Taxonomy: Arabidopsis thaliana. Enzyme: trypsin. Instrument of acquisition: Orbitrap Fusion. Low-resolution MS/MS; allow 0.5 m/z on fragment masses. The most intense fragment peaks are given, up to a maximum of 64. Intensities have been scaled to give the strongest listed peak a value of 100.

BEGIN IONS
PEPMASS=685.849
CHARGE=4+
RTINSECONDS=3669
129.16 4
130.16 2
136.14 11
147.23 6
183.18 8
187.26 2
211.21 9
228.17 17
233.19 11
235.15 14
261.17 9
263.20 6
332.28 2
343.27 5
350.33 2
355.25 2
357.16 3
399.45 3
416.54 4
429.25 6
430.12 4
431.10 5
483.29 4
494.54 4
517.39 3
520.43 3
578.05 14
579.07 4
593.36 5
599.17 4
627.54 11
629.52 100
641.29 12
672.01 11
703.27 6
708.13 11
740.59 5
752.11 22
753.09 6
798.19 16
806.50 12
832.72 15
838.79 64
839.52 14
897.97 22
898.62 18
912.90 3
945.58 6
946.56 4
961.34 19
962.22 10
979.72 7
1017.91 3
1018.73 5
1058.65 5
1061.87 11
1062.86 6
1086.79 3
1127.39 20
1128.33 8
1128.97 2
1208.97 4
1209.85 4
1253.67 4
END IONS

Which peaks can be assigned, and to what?
y1 147.23; y3 343.27; y8 945.58; y9 1058.65; y16++ 961.34; y16+++ 641.29; y19++ 1127.39; y19+++ 752.11; y20+++ 806.50; y21+++ 838.79; b2 228.17; b15++ 898.62; y1-H2O 129.16; b2-NH3 211.21; y18++ or b18-H2O++ 1061.87; Imm-Y 136.14; y8 M+1 946.56

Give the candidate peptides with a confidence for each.
INPYMSNPC(cam)HIELILSEKEEPVK (confidence 0.99)

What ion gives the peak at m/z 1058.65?
The peak at m/z 1058.65 comes from y9, that is, the last 9 residues (LSEKEEPVK), charge 1+.

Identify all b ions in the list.
b2 and b15.

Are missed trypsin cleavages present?
Yes, 1; the enzyme did not cut after K18.